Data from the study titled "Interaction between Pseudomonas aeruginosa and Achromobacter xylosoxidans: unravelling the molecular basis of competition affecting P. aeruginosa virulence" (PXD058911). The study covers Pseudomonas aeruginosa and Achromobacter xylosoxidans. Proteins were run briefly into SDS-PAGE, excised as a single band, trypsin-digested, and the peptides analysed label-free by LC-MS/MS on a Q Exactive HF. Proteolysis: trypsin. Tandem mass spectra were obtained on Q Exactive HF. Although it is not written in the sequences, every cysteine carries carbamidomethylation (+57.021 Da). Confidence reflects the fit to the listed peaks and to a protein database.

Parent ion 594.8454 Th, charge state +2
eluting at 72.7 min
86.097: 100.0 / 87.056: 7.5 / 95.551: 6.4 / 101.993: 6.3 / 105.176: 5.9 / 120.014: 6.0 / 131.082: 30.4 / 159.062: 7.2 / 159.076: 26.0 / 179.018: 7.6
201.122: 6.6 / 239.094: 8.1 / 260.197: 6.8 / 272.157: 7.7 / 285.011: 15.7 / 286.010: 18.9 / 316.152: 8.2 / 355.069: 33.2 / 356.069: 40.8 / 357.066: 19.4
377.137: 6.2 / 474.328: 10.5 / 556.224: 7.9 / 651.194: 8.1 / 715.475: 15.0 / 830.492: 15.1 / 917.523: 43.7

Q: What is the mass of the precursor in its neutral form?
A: With 1.00728 as the proton mass, (m/z − 1.00728) × 2 = 1187.676 Da.

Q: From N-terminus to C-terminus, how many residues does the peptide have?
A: It has 11 residues.

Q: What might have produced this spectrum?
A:
1) SAISDLQTILK (99%)

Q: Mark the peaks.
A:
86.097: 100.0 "immonium L/I" / 87.056: 7.5 "?" / 95.551: 6.4 "?" / 101.993: 6.3 "?" / 105.176: 5.9 "?" / 120.014: 6.0 "?" / 131.082: 30.4 "a2" / 159.062: 7.2 "?" / 159.076: 26.0 "b2" / 179.018: 7.6 "?"
201.122: 6.6 "IS internal" / 239.094: 8.1 "?" / 260.197: 6.8 "y2" / 272.157: 7.7 "b3" / 285.011: 15.7 "?" / 286.010: 18.9 "?" / 316.152: 8.2 "ISD internal" / 355.069: 33.2 "?" / 356.069: 40.8 "?" / 357.066: 19.4 "?"
377.137: 6.2 "?" / 474.328: 10.5 "y4" / 556.224: 7.9 "?" / 651.194: 8.1 "?" / 715.475: 15.0 "y6" / 830.492: 15.1 "y7" / 917.523: 43.7 "y8"